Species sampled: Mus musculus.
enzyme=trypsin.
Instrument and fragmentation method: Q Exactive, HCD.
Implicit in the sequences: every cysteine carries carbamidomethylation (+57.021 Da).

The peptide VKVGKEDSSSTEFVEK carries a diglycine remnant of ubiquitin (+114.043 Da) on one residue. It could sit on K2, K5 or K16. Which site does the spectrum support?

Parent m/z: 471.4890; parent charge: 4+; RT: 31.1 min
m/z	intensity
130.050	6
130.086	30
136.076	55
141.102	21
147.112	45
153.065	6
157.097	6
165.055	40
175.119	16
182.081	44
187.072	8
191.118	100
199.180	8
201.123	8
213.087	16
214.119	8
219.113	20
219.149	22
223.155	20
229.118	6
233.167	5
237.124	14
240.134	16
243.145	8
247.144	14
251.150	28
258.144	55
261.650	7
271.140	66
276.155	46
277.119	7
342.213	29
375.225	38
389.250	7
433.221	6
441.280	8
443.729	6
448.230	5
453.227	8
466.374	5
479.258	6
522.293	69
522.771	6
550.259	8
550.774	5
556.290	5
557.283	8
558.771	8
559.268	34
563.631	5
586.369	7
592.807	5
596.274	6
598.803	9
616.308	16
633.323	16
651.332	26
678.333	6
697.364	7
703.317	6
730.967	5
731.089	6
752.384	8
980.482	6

The fragment evidence, b2 at 342.213 and b3 at 441.280, agrees with K2 but not with K5. The site that agrees with y1 at 147.112, y2 at 276.155 and y4 at 522.293 is K2 and not K16. With the modification at K2, the peptide reads VK[GG]VGKEDSSSTEFVEK.

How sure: 0.98
Assigned peaks:
| m/z | ion |
|---|---|
| 147.112 | y1 |
| 276.155 | y2 |
| 375.225 | y3 |
| 522.293 | y4 |
| 261.650 | y4^2+ |
| 651.332 | y5 |
| 752.384 | y6 |
| 342.213 | b2 |
| 441.280 | b3 |
| 479.258 | b8^2+ |
| 522.771 | b9^2+ |
| 130.086 | y1-NH3 |
| 258.144 | y2-H2O |
| 633.323 | y5-H2O |
| 557.283 | b10-H2O^2+ |